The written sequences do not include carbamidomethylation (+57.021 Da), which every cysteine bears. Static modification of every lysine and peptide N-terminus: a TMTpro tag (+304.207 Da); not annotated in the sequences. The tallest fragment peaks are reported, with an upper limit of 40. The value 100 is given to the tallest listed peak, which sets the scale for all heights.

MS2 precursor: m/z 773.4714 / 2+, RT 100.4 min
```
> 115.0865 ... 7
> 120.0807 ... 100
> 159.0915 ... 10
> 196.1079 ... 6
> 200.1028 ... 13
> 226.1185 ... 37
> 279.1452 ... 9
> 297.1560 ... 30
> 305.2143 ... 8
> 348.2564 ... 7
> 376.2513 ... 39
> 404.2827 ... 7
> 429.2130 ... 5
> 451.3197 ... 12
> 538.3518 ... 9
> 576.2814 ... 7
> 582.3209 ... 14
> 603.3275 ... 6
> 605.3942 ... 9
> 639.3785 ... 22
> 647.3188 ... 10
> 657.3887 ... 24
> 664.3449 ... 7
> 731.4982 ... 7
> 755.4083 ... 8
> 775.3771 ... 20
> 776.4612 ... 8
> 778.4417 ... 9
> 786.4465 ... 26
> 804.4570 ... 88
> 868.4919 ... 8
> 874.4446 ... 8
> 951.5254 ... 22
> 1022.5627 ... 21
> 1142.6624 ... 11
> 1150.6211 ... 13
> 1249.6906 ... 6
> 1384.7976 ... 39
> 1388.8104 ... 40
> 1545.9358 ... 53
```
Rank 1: VVVLVESMIPR, 60%
Measured neutral mass: 1544.928 Da
Explained peaks:
603.3275 y5
1142.6624 y10
404.2827 b1
1545.9358 p
305.2143 intact tag

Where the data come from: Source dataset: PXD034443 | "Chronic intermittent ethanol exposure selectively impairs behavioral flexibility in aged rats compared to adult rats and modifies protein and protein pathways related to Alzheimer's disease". The sample under study is from Rattus norvegicus. Sample conditions: material: hippocampus; time: aged (70 weeks old at start); tmt mix: ethanol gavage and water gavage rats; fraction: 23. Digested with trypsin. Instrument for these spectra: Q Exactive HF.